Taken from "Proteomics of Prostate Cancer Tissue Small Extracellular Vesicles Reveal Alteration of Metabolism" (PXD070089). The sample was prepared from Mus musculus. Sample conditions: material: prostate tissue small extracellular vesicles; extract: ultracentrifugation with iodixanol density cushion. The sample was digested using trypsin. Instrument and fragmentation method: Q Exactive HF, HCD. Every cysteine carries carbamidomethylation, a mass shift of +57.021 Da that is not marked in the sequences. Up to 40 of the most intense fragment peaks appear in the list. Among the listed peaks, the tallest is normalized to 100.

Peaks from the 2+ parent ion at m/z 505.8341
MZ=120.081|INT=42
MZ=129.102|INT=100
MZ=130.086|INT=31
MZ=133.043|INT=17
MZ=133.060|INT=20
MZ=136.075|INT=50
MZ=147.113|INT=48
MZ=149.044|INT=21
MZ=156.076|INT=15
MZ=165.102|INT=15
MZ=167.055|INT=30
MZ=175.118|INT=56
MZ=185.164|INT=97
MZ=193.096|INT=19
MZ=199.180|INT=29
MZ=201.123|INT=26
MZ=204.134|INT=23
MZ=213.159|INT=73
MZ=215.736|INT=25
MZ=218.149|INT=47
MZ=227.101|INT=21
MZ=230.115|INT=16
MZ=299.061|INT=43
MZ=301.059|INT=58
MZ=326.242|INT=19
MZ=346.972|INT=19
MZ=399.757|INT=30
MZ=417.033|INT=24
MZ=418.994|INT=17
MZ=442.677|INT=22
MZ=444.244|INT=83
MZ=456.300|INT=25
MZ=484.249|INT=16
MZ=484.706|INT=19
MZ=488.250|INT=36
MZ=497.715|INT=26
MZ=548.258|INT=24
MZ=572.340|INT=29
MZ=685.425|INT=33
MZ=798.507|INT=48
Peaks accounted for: y1 +K at 147.11; y2 +A at 218.15; y4 +PE at 444.24; y5 +K at 572.34; y6 +L at 685.43; y7 +L at 798.51; y7(2+) at 399.76; y8(2+) +L at 456.30; b2 +VL at 213.16; b3 +L at 326.24; y1-18 at 129.10; y1-17 at 130.09; y2-17 at 201.12; a2 at 185.16; internal PE at 227.10
Peptide candidates:
1) VLLLKPEAK (confident)
Modified residues: none
Matched intensity: 51%
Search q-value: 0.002
Protein match: Pregnancy zone protein (Pzp, Q61838)
Protein positions: 603-611
Peptide ends: one end was not made by the enzyme
Stretches of unproven order: P6-E7